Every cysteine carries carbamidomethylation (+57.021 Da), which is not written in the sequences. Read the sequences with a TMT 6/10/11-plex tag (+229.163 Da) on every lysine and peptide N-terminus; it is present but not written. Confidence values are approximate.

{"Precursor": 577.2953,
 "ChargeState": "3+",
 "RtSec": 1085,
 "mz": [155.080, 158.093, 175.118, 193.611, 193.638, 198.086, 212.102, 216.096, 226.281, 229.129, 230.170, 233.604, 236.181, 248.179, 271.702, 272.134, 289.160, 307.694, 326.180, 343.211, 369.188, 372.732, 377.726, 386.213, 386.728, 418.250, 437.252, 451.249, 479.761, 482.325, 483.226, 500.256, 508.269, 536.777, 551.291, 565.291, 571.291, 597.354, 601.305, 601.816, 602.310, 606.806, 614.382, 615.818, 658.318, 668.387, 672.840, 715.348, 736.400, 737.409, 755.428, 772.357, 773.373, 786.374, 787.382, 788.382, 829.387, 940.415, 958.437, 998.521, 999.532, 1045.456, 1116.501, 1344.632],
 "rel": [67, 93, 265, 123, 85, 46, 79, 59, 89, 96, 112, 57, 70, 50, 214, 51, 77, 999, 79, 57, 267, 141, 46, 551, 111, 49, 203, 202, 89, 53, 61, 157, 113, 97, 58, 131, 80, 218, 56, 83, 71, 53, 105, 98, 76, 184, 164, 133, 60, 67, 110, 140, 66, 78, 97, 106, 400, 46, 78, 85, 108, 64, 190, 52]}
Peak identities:
175.118  y1 +R
289.160  y3 +GG
386.213  y4 +P
193.611  y4++
500.256  y5 +N
601.305  y6 +T
658.318  y7 +G
715.348  y8 +G
772.357  y9 +G
829.387  y10 +G
958.437  y11 +E
1045.456  y12 +S
1116.501  y13 +A
193.638  b1++ +R
614.382  b3 +LD
307.694  b3++
343.211  b4++ +A
386.728  b5++ +S
451.249  b6++ +E
479.761  b7++ +G
508.269  b8++ +G
536.777  b9++ +G
565.291  b10++ +G
615.818  b11++ +T
672.840  b12++ +N
158.093  y1-NH3
272.134  y3-NH3
369.188  y4-NH3
483.226  y5-NH3
940.415  y11-H2O
482.325  b2-NH3
597.354  b3-NH3
668.387  b4-NH3
755.428  b5-NH3
377.726  b5-H2O++
998.521  b8-NH3
606.806  b11-H2O++
571.291  p-H2O+++
155.080  int(PG)
198.086  int(TN-H2O)
212.102  int(NP)
216.096  int(TN)
230.170  tag ion
Rank 1: RLDASEGGGGTNPGGR (0.99)
Modifications: only the fixed ones | Formula: C66[13C]4H117N24[15N]O26 | Theoretical neutral mass: 1728.8706 Da | Precursor mass error: -3.8 ppm | Share of listed intensity explained: 77% | Bonds covered: 13 of 15 | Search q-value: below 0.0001 | From protein: Protocadherin-7 (PCDH7, O60245) | Position in protein: 225-240 | Precursor neutral mass: 1728.864 Da

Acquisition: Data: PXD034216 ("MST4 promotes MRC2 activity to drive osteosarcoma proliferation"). The specimen is from Homo sapiens. Sample details: strain: SaOS-2; material: osteosarcoma cells; tmt mix: MST4 overexpression and empty vector control, three replicates each. The protein sample was treated with trypsin for digestion. The mass spectrometer used was Orbitrap Fusion, with HCD as the fragmentation method.